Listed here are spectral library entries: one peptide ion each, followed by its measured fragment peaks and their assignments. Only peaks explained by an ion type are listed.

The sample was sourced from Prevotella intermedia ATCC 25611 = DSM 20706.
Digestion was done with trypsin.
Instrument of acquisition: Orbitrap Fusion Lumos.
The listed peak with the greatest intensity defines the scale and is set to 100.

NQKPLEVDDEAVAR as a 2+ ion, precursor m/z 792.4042
1213.603 | 100 <y11>
243.109 | 21 <b2>
226.082 | 9 <b2-NH3>
671.354 | 8 <y12²⁺>
545.304 | 7 <y5>
874.425 | 7 <y8>
660.331 | 7 <y6>
1003.468 | 7 <y9>
1341.698 | 6 <y12>
1116.552 | 5 <y10>
775.361 | 5 <y7>
607.306 | 3 <y11²⁺>
783.890 | 3 <precursor-NH3²⁺>
416.261 | 3 <y4>
354.177 | 3 <b3-NH3>
175.119 | 2 <y1>
662.844 | 2 <y12-NH3²⁺>
662.349 | 2 <y12-H2O²⁺>
371.204 | 2 <b3>
215.114 | 2 <a2>
985.458 | 2 <y9-H2O>
1195.592 | 1 <y11-H2O>
340.186 | 1 <int. PLE>
211.144 | 1 <int. PL>
Match confidence: near certain, 99%

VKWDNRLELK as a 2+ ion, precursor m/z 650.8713
129.102 | 100 <y1-H2O>
1073.572 | 80 <y8>
601.338 | 34 <y9²⁺>
1041.547 | 21 <b8>
147.112 | 21 <y1>
260.197 | 18 <y2>
772.467 | 17 <y6>
887.493 | 17 <y7>
228.170 | 15 <b2>
537.290 | 13 <y8²⁺>
1154.629 | 10 <b9>
1055.562 | 10 <y8-H2O>
130.086 | 8 <y1-NH3>
642.362 | 7 <precursor-NH3²⁺>
641.866 | 5 <precursor-H2O²⁺>
529.278 | 5 <b4>
592.828 | 5 <y9-NH3²⁺>
577.820 | 4 <b9²⁺>
521.278 | 4 <b8²⁺>
592.333 | 4 <y9-H2O²⁺>
414.249 | 4 <b3>
528.284 | 4 <y8-H2O²⁺>
211.144 | 3 <b2-NH3>
159.091 | 3 <imm. W>
Match confidence: near certain, 99%